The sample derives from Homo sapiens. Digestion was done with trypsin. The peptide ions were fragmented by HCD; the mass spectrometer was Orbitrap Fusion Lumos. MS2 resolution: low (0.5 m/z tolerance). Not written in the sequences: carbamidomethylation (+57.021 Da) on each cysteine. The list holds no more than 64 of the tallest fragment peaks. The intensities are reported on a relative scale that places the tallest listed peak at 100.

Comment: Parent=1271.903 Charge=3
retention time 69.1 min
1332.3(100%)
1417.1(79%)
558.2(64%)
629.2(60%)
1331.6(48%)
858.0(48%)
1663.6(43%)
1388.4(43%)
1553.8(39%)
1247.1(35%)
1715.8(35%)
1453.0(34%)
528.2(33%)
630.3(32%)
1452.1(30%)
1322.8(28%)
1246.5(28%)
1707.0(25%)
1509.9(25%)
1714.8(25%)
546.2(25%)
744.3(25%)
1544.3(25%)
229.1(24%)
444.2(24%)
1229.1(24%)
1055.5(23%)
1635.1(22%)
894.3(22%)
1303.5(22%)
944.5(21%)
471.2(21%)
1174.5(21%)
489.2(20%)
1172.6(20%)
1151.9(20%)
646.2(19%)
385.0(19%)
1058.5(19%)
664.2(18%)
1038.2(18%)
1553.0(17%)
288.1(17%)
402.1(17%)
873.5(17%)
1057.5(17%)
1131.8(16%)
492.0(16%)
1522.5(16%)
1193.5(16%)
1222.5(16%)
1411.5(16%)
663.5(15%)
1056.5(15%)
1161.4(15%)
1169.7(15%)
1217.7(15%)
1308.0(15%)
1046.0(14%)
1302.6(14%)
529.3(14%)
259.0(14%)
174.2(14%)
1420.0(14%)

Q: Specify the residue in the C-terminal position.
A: Lysine (K).

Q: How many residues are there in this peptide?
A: Residue count: 35.

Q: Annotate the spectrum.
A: 558.2 -> y4; 629.2 -> y5 +A; 744.3 -> y6 +D; 944.5 -> y8 +AE; 1057.5 -> y9 +L; 1172.6 -> y10 +D; 1714.8 -> y15; 858.0 -> y15++; 1046.0 -> y18++ +DEM; 1246.5 -> y22++; 1303.5 -> y23++ +L; 1331.6 -> y24++ +G; 1388.4 -> y25++ +L; 1417.1 -> y26++ +G; 1452.1 -> y27++ +A; 1509.9 -> y28++ +D; 1553.0 -> y29++ +S; 1635.1 -> y30++ +Y; 1663.6 -> y31++ +G; 1707.0 -> y32++ +S; 288.1 -> b2 +(ac)-MN; 402.1 -> b3 +N; 489.2 -> b4 +S; 546.2 -> b5 +G; 1193.5 -> b23++; 444.2 -> y3-NH3; 1544.3 -> y29-H2O++; 385.0 -> b3-NH3; 471.2 -> b4-H2O; 894.3 -> b8-NH3; 1151.9 -> y20-NH3++ or y20-H2O++; 630.3 -> y5 13C

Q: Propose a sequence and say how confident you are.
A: (ac)-MNNSGYSDAGLGLGDETDEMPSTEKDLAEDAPWKK - 99%

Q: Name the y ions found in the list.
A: y4, y5, y6, y8, y9, y10, y15, y18, y22, y23, y24, y25, y26, y27, y28, y29, y30, y31 and y32.

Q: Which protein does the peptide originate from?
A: Filamin-C (FLNC, Q14315), residues 2 to 36.